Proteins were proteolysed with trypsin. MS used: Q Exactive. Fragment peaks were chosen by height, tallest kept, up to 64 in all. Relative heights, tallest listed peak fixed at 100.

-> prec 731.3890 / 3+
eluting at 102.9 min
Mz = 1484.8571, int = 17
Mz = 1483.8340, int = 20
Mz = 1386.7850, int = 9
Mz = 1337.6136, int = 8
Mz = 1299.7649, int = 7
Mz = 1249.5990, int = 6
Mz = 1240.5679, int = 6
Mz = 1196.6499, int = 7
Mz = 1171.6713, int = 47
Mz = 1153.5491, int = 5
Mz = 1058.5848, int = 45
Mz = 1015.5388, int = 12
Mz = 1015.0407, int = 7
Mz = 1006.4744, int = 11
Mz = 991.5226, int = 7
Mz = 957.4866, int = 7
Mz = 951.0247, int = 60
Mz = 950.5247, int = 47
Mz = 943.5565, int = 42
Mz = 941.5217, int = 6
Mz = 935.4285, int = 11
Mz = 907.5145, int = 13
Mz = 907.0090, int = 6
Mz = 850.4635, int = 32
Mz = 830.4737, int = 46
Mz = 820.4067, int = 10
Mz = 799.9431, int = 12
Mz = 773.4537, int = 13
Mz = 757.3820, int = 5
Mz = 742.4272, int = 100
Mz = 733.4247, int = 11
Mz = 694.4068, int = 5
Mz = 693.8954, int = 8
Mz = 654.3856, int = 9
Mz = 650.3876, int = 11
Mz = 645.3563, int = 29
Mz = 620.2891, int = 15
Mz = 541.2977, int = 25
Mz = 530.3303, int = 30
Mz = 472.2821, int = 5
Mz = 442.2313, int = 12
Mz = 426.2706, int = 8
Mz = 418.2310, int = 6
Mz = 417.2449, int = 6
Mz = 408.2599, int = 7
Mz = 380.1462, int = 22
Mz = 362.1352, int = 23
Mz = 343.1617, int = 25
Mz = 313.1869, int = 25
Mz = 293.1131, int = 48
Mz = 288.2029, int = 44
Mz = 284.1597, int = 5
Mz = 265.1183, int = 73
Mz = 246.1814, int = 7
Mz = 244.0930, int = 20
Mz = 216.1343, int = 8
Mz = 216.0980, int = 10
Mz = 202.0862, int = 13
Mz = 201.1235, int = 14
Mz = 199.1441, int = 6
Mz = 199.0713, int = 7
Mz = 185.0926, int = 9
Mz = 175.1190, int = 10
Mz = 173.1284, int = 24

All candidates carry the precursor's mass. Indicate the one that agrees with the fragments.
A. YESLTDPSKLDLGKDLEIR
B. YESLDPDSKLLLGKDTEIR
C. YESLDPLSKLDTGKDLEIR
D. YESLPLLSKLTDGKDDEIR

Candidate A, YESLTDPSKLDLGKDLEIR. Ion types: b and y; matched: 25 for A, 9 for B, 13 for C and 9 for D.

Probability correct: 0.99
Assignments: 173.1284 -> internal SL-CO, 175.1190 -> y1, 185.0926 -> internal PS, 201.1235 -> internal SL, 216.1343 -> internal SK, 265.1183 -> a2, 288.2029 -> y2, 293.1131 -> b2, 313.1869 -> internal PSK, 362.1352 -> b3-H2O, 380.1462 -> b3, 417.2449 -> y3, 426.2706 -> internal PSKL, 472.2821 -> y8(2+), 530.3303 -> y4, 541.2977 -> internal PSKLD, 645.3563 -> y5, 650.3876 -> y11(2+), 654.3856 -> internal PSKLDL, 693.8954 -> y12(2+), 733.4247 -> y13-H2O(2+), 742.4272 -> y13(2+), 773.4537 -> y6, 799.9431 -> y14(2+), 830.4737 -> y7, 850.4635 -> y15(2+), 907.0090 -> y16(2+), 907.5145 -> y16(2+) 13C, 941.5217 -> y17-H2O(2+), 943.5565 -> y8, 950.5247 -> y17(2+), 951.0247 -> y17(2+) 13C, 1015.0407 -> y18(2+), 1015.5388 -> y18(2+) 13C, 1058.5848 -> y9, 1171.6713 -> y10, 1249.5990 -> b11, 1299.7649 -> y11, 1386.7850 -> y12, 1483.8340 -> y13